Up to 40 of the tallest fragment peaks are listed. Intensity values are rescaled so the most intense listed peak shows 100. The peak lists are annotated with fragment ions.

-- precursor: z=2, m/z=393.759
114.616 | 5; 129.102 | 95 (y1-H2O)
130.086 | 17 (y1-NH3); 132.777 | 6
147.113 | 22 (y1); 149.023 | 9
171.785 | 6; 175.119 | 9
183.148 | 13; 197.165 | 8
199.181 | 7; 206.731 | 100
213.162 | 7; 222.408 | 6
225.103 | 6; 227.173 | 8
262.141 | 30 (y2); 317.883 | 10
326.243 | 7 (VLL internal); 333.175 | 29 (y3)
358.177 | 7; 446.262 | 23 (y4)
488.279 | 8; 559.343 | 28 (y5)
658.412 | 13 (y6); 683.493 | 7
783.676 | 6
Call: KVLLADK [high, 99%]
Elemental formula: C36H67N9O10; Calculated monoisotopic mass: 785.5011 Da; Share of listed intensity explained: 54%; Bonds covered: 6 of 6; Source protein: Replication factor C small subunit (rfcS, Q8U4J3); Position in protein: 815-821; Taxon: Pyrococcus furiosus

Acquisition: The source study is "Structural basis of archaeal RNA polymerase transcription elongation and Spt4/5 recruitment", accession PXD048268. organism=Pyrococcus furiosus. The sample: material: His-tag affinity eluate from cell lysate; genotype: His-tagged rpoD (RNA polymerase subunit D); treatment: pulldown bait: His-tagged RNA polymerase; time: 12 hours growth; medium: half-strength SME with yeast extract, peptone, pyruvate; setting: 95 °C, anaerobic. Protein cleavage by trypsin. Data acquired on Q Exactive HF.